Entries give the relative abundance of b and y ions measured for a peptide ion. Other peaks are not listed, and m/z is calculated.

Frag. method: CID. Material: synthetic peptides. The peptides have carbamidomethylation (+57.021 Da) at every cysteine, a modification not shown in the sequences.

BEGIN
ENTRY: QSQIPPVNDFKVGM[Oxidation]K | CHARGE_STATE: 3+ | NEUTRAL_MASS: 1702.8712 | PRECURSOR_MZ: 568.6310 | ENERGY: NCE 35
216.098 7 (b2)
289.670 1 (y5²⁺)
294.148 3 (y2)
344.156 15 (b3)
351.170 3 (y3)
363.204 54 (y6²⁺)
420.718 4 (y7²⁺)
450.238 11 (y4)
457.241 27 (b4)
477.739 37 (y8²⁺)
527.273 3 (y9²⁺)
554.293 10 (b5)
575.800 24 (y10²⁺)
578.333 2 (y5)
624.326 1000 (y11²⁺)
627.828 1 (b11²⁺)
651.346 2 (b6)
680.868 106 (y12²⁺)
725.401 8 (y6)
744.898 93 (y13²⁺)
750.414 23 (b7)
779.390 21 (b14²⁺)
788.414 11 (y14²⁺)
840.428 7 (y7)
864.457 1 (b8)
954.471 10 (y8)
979.484 2 (b9)
1053.540 1 (y9)
1126.553 1 (b10)
1150.593 1 (y10)
END

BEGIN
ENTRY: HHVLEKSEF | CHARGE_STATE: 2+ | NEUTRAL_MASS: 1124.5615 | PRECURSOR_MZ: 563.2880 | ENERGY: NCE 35
166.086 21 (y1)
244.142 8 (b4²⁺)
275.125 434 (b2)
295.129 3 (y2)
320.153 19 (y5²⁺)
372.711 37 (b6²⁺)
374.194 97 (b3)
376.695 21 (y6²⁺)
382.161 64 (y3)
416.227 13 (b7²⁺)
426.229 18 (y7²⁺)
480.749 369 (b8²⁺)
487.278 78 (b4)
494.759 1000 (y8²⁺)
510.256 88 (y4)
616.320 126 (b5)
639.298 57 (y5)
744.415 151 (b6)
752.383 275 (y6)
831.447 34 (b7)
851.451 571 (y7)
960.490 38 (b8)
988.510 52 (y8)
END

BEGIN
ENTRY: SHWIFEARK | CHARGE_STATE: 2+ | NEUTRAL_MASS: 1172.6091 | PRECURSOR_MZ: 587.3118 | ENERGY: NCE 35
225.098 507 (b2)
252.150 4 (y4²⁺)
262.634 3 (b4²⁺)
303.214 23 (y2)
336.169 7 (b5²⁺)
374.251 166 (y3)
382.227 5 (y6²⁺)
400.690 3 (b6²⁺)
411.178 503 (b3)
436.208 2 (b7²⁺)
475.266 92 (y7²⁺)
503.294 94 (y4)
514.259 184 (b8²⁺)
524.262 174 (b4)
543.796 108 (y8²⁺)
650.362 405 (y5)
671.330 57 (b5)
763.446 580 (y6)
800.373 131 (b6)
871.410 19 (b7)
949.525 1000 (y7)
1027.511 52 (b8)
END

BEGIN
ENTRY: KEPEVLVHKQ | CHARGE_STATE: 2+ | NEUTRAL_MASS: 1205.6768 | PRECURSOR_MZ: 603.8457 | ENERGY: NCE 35
258.145 94 (b2)
275.171 115 (y2)
292.158 3 (b5²⁺)
312.695 1 (y5²⁺)
355.198 7 (b3)
362.229 7 (y6²⁺)
398.234 3 (b7²⁺)
412.230 172 (y3)
426.751 4 (y7²⁺)
466.764 63 (b8²⁺)
475.277 414 (y8²⁺)
484.240 46 (b4)
511.299 106 (y4)
530.811 945 (b9²⁺)
539.798 320 (y9²⁺)
583.309 69 (b5)
624.383 104 (y5)
696.393 61 (b6)
723.451 81 (y6)
795.461 104 (b7)
852.494 21 (y7)
932.520 210 (b8)
949.547 1000 (y8)
1060.615 118 (b9)
1078.589 101 (y9)
END

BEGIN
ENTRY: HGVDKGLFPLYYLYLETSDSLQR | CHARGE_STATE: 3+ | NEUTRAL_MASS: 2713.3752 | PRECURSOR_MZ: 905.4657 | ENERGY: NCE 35
269.143 2 (b5²⁺)
294.156 14 (b3)
297.653 1 (b6²⁺)
303.178 55 (y2)
309.664 2 (y5²⁺)
353.180 2 (y6²⁺)
354.195 9 (b7²⁺)
409.183 35 (b4)
416.262 75 (y3)
427.730 14 (b8²⁺)
468.225 10 (y8²⁺)
476.256 11 (b9²⁺)
503.294 291 (y4)
532.798 43 (b10²⁺)
537.278 66 (b5)
594.299 13 (b6)
606.299 22 (y10²⁺)
614.330 118 (b11²⁺)
618.321 467 (y5)
695.861 175 (b12²⁺)
705.353 598 (y6)
707.383 100 (b7)
744.372 33 (y12²⁺)
752.403 734 (b13²⁺)
806.400 721 (y7)
825.904 58 (y13²⁺)
833.935 937 (b14²⁺)
854.452 266 (b8)
882.446 96 (y14²⁺)
890.477 1000 (b15²⁺)
930.973 28 (y15²⁺)
935.443 763 (y8)
951.505 28 (b9)
954.998 857 (b16²⁺)
1004.507 64 (y16²⁺)
1005.522 740 (b17²⁺)
1048.527 742 (y9)
1064.589 45 (b10)
1089.560 17 (y18²⁺)
1106.552 521 (b19²⁺)
1150.068 225 (b20²⁺)
1153.607 47 (y19²⁺)
1206.610 272 (b21²⁺)
1211.120 16 (y20²⁺)
1211.590 437 (y10)
1227.652 84 (b11)
1260.655 30 (y21²⁺)
1270.639 332 (b22²⁺)
1289.165 42 (y22²⁺)
1324.674 110 (y11)
1390.715 33 (b12)
1487.738 47 (y12)
1503.799 39 (b13)
1650.801 15 (y13)
1666.863 8 (b14)
1763.885 2 (y14)
1779.947 7 (b15)
1860.938 7 (y15)
1908.990 2 (b16)
END

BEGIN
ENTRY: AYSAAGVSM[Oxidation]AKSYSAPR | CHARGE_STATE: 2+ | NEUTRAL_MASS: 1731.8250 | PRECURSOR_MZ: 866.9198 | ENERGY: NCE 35
272.172 93 (y2)
322.140 36 (b3)
343.209 69 (y3)
393.177 30 (b4)
430.241 175 (y4)
440.238 41 (y8²⁺)
464.214 42 (b5)
513.755 7 (y9²⁺)
521.235 92 (b6)
527.255 11 (b11²⁺)
557.271 74 (y10²⁺)
593.304 252 (y5)
606.806 38 (y11²⁺)
620.304 142 (b7)
635.316 256 (y12²⁺)
652.303 5 (b13²⁺)
670.835 272 (y13²⁺)
680.336 788 (y6)
695.819 10 (b14²⁺)
706.354 138 (y14²⁺)
707.336 186 (b8)
731.338 4 (b15²⁺)
749.870 529 (y15²⁺)
808.431 273 (y7)
831.401 125 (y16²⁺)
854.371 26 (b9)
879.468 278 (y8)
925.408 75 (b10)
1026.504 162 (y9)
1053.503 95 (b11)
1113.536 1000 (y10)
1140.535 85 (b12)
1212.604 116 (y11)
1269.626 419 (y12)
1303.599 65 (b13)
1340.663 150 (y13)
1390.631 45 (b14)
1411.700 30 (y14)
1461.668 115 (b15)
1498.732 26 (y15)
1558.721 13 (b16)
1661.795 1 (y16)
END

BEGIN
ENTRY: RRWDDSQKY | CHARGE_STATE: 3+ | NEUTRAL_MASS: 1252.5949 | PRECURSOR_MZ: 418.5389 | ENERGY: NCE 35
157.108 17 (b2²⁺)
182.081 199 (y1)
219.621 2 (y3²⁺)
250.148 5 (b3²⁺)
263.137 2 (y4²⁺)
307.662 420 (b4²⁺)
310.176 54 (y2)
313.210 30 (b2)
320.650 3 (y5²⁺)
365.175 591 (b5²⁺)
408.691 121 (b6²⁺)
438.235 4 (y3)
472.720 384 (b7²⁺)
499.289 12 (b3)
525.267 80 (y4)
536.768 1000 (b8²⁺)
549.254 10 (y8²⁺)
614.316 38 (b4)
640.294 56 (y5)
729.343 45 (b5)
755.321 1 (y6)
816.375 2 (b6)
941.400 1 (y7)
944.433 1 (b7)
END

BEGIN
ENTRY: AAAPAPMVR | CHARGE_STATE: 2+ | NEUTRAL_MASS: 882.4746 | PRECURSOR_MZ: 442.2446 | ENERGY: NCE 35
143.081 53 (b2)
175.119 4 (y1)
214.119 179 (b3)
251.644 1 (y4²⁺)
274.187 2 (y2)
287.163 3 (y5²⁺)
311.171 9 (b4)
335.689 1000 (y6²⁺)
371.207 752 (y7²⁺)
382.208 35 (b5)
405.228 1 (y3)
406.726 5 (y8²⁺)
479.261 1 (b6)
502.281 62 (y4)
573.318 19 (y5)
610.302 1 (b7)
670.370 627 (y6)
709.370 6 (b8)
741.408 51 (y7)
812.445 1 (y8)
END